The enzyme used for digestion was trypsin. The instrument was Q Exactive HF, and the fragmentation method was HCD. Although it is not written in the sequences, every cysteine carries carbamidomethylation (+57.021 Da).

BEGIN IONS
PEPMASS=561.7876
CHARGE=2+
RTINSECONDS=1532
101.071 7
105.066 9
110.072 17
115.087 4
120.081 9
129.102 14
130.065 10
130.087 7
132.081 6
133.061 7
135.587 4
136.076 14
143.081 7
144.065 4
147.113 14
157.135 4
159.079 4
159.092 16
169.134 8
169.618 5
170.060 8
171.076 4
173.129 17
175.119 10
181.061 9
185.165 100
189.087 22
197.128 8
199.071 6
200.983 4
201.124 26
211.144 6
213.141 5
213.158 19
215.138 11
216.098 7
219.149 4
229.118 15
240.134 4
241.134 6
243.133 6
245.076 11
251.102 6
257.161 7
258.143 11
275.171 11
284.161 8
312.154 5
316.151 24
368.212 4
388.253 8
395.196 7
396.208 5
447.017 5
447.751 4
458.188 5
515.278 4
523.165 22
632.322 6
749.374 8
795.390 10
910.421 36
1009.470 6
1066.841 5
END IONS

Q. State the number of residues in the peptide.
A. Number of residues: 9.

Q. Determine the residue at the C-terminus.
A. Lysine (K).

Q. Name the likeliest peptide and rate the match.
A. LVDYDEIQK
Confidence: 0.99
Competing matches: none found

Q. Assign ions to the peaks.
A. 185.165 [a(2)], 910.421 [y(7)], 523.165 [int DYDE], 213.158 [b(2)], 129.102 [y(1)-H2O], 136.076 [immonium Y], 147.113 [y(1)], 275.171 [y(2)], 258.143 [y(2)-NH3], 795.390 [y(6)], 388.253 [y(3)], 101.071 [immonium Q], 130.087 [y(1)-NH3], 257.161 [y(2)-H2O], 632.322 [y(5)], 1009.470 [y(8)]

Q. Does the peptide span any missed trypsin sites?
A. Missed cleavages: none.

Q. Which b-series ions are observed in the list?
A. b2.

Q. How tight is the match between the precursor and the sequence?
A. theoretical_mz=561.7875; error=+0.2 ppm.